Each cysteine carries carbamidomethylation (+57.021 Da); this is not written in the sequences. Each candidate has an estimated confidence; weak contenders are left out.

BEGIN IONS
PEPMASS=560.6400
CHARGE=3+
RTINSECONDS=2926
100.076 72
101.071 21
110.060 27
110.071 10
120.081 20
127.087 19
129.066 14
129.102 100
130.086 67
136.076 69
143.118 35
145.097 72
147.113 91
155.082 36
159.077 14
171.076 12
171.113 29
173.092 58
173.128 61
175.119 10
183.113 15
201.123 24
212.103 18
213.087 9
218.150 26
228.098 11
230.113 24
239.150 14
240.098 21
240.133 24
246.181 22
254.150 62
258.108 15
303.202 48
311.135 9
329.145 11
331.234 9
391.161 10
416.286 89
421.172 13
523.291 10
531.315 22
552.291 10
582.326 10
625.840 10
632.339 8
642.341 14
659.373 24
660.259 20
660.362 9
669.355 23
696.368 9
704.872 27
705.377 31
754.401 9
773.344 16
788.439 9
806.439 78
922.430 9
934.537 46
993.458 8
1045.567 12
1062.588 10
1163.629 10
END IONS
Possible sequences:
  ATVASSTQKFQDLGVK - 0.99
Elemental formula: C73H122N20O25
Calculated monoisotopic mass: 1678.8890 Da
Precursor error: +5.5 ppm
Explained intensity: 72%
Protein: Septin-9 (SEPTIN9, Q9UHD8)
Taxon: Homo sapiens
Residues the ladder does not order: A1-T2
Identified fragments: y1 = 147.113 | y2 = 246.181 | y3 = 303.202 | y4 = 416.286 | y5 = 531.315 | y6 = 659.373 | y7 = 806.439 | y8 = 934.537 | y9 = 1062.588 | y10 2+ = 582.326 | y11 2+ = 625.840 | y12 2+ = 669.355 | y13 2+ = 704.872 | y14 2+ = 754.401 | b2 = 173.092 | y1-H2O = 129.102 | y1-NH3 = 130.086 | y6-NH3 = 642.341 | y9-NH3 = 1045.567 | y9-NH3 2+ = 523.291 | y13-NH3 2+ = 696.368 | b2-H2O = 155.082 | b3-H2O = 254.150 | a2 = 145.097 | int. VA-CO = 143.118 | int. AS = 159.077 | int. VA = 171.113 | int. TV-CO = 173.128 | int. TV-H2O = 183.113 | int. TV = 201.123 | int. TQ-H2O = 212.103 | int. TQ = 230.113 | int. FQD = 391.161 | imm Q = 101.071 | imm F = 120.081 | y13 2+ isotope = 705.377

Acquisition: Species of origin: Homo sapiens. Sample conditions: material: fibroblast cells; treatment: interleukin 1-beta; extract: nuclear protein fraction; method: data-dependent LC-MS/MS, Q Exactive, label-free. enzyme=trypsin. The data were collected using HCD fragmentation.